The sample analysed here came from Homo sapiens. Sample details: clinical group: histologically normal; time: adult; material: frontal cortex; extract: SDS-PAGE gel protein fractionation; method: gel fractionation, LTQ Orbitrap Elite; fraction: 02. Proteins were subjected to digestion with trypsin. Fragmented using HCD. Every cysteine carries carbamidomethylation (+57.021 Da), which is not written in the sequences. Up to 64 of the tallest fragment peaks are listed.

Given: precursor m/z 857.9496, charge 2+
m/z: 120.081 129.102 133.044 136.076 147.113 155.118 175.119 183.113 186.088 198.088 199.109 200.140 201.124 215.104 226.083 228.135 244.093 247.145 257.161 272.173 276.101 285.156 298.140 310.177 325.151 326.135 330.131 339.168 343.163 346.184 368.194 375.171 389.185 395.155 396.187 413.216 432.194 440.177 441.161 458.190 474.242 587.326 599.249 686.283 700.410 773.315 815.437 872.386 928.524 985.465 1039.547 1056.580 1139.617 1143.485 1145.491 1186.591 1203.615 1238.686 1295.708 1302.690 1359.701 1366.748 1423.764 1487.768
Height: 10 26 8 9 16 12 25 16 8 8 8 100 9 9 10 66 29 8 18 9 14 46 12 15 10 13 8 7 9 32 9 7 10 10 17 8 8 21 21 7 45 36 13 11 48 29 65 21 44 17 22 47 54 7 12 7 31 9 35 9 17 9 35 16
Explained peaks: 200.140 -> a2 | 228.135 -> b2 | 815.437 -> y7 | 1139.617 -> y10-64 | 700.410 -> y6 | 1056.580 -> y9 | 285.156 -> b3 | 474.242 -> y4 | 928.524 -> y8 | 587.326 -> y5 | 1423.764 -> y14-64 | 1295.708 -> y12-64 | 346.184 -> y3 | 1203.615 -> y10 | 175.119 -> y1 | 1039.547 -> y9-17 | 257.161 -> a3 | 1359.701 -> y12 | 396.187 -> b5-17 | 1487.768 -> y14 | 276.101 -> int M[Oxidation]Q | 389.185 -> int M[Oxidation]QI | 1238.686 -> y11-64 | 1366.748 -> y13-64 | 1302.690 -> y11 | 413.216 -> b5 | 186.088 -> int QG | 432.194 -> int GVM[Oxidation]Q | 1186.591 -> y10-17 | 339.168 -> b4-17 | 375.171 -> int VM[Oxidation]Q
Candidate: NIGAGVM[Oxidation]QIDIIQGNR (near certain)
Modified residues: oxidation on M7
Calculated monoisotopic mass: 1713.8832 Da
Explained intensity: 67%
Bonds covered: 13 of 15
Source protein: DmX-like protein 2 (DMXL2, Q8TDJ6)
Precursor neutral mass: 1713.885 Da